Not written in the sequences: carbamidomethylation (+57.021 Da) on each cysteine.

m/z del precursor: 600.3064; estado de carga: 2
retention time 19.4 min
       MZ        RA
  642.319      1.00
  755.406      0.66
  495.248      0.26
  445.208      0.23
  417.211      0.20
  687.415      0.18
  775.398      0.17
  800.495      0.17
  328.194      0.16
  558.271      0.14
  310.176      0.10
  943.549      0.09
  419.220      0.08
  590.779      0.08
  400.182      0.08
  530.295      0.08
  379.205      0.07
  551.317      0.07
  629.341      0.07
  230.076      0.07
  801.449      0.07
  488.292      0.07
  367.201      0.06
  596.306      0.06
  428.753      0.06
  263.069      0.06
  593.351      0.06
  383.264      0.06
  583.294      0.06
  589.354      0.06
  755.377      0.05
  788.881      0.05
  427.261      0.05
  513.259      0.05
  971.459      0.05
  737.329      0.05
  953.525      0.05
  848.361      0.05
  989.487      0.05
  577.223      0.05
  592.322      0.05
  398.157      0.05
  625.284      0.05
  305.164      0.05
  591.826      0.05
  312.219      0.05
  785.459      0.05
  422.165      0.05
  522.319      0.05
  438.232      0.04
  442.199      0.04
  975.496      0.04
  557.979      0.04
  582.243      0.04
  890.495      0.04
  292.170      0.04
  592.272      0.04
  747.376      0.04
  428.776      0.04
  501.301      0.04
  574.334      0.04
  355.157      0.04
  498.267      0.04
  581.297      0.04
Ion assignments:
y2: 310.18
a4: 417.21
y3: 438.23
b4: 445.21
y4: 495.25
y5: 642.32
y6: 755.41
y8: 975.50
Sequences that fit:
#1 (pyro)-EIGYLFGQYK (confidence 0.75)

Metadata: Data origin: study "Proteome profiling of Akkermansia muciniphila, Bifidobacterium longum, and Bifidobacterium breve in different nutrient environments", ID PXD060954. Sample: Akkermansia muciniphila ATCC BAA-835. The sample: strain: ATCC BAA-835; treatment: monoculture; medium: BHI base medium; material: cell pellet; time: 24 h. Protease for the digest: trypsin. MS/MS acquired on timsTOF Pro.